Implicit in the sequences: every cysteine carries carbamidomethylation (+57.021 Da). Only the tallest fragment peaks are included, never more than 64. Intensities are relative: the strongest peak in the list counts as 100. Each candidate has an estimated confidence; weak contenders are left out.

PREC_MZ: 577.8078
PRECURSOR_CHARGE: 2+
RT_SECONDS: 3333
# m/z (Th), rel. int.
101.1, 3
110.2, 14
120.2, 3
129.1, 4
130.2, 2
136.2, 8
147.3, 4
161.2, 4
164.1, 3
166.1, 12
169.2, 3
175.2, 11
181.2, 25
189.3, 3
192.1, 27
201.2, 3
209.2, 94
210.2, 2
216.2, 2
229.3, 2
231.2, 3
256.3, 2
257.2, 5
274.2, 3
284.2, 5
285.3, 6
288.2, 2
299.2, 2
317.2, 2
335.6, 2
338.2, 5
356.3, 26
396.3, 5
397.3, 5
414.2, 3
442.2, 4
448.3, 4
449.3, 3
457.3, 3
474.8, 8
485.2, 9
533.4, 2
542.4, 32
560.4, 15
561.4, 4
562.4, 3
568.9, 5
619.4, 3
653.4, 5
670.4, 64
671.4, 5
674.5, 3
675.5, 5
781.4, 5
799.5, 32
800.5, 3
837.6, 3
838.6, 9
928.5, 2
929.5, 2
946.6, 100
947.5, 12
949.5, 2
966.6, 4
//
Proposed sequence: AHFEPWIVR, probability 0.99
Mods: none | Elemental formula: C56H79N15O12 | Explained intensity: 73% | Bonds covered: 6 of 8 | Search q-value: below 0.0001 | Species: Salmonella phage | Measured neutral mass: 1153.601 Da | Stretches of unproven order: P5-I7
Assigned peaks:
110.2 → imm. H
120.2 → imm. F
175.2 → y1
181.2 → a2
192.1 → b2-NH3
209.2 → b2
257.2 → y2-NH3
274.2 → y2
338.2 → b3-H2O
356.3 → b3
485.2 → b4
542.4 → y8^2+
653.4 → y5-NH3
670.4 → y5
671.4 → y5 13C
781.4 → y6-H2O
799.5 → y6
800.5 → y6 13C
928.5 → y7-H2O
946.6 → y7
947.5 → y7 13C

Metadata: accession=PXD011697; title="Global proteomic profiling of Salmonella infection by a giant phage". Sample organism: Salmonella phage SPN3US. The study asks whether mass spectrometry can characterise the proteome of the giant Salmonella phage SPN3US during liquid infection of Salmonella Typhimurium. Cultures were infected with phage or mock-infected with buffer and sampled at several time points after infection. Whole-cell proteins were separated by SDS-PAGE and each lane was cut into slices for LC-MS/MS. Experimental condition: material: cells; medium: M9CA medium with glucose. The proteins underwent trypsin digestion. MS instrument: Orbitrap Fusion Lumos. Fragment masses are of low resolution, good to about 0.5 m/z.